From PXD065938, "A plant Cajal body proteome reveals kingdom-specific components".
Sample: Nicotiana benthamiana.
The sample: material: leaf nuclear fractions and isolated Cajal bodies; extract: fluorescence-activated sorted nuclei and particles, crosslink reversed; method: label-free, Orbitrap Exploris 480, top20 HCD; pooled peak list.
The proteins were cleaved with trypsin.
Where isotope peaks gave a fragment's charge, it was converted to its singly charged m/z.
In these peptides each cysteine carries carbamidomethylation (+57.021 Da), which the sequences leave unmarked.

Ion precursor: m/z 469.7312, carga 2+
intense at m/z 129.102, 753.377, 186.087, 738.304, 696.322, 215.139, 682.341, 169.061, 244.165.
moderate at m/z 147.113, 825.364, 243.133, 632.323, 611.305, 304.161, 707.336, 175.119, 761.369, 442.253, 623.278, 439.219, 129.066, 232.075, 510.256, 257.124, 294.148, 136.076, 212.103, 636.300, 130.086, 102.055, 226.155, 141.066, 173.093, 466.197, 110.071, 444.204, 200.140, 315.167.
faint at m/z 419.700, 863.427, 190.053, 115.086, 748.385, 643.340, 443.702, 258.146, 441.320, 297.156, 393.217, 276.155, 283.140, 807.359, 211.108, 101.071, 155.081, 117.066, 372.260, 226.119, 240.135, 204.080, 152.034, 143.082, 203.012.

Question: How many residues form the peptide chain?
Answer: Peptide length = 9 residues.

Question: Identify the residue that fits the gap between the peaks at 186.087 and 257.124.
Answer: That is a gap of 71.037, so it matches alanine (A) (residue mass 71.037).

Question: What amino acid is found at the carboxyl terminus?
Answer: Lysine, symbol K.

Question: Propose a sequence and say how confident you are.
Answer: GQAATAYEK, 99%

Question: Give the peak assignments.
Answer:
  101.071 imm Q
  102.055 imm E
  129.102 y(1)-H2O
  130.086 y(1)-NH3
  136.076 imm Y
  147.113 y(1)
  169.061 b(2)-NH3
  186.087 b(2)
  257.124 b(3)
  258.146 y(2)-H2O
  276.155 y(2)
  315.167 int(AATA)
  439.219 y(3)
  510.256 y(4)
  611.305 y(5)
  682.341 y(6)
  753.377 y(7)
  863.427 y(8)-H2O

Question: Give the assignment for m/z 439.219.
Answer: The peak at m/z 439.219 is assigned to y(3), which represents the last 3 residues (YEK), charge 1+.

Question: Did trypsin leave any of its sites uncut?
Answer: The peptide contains none.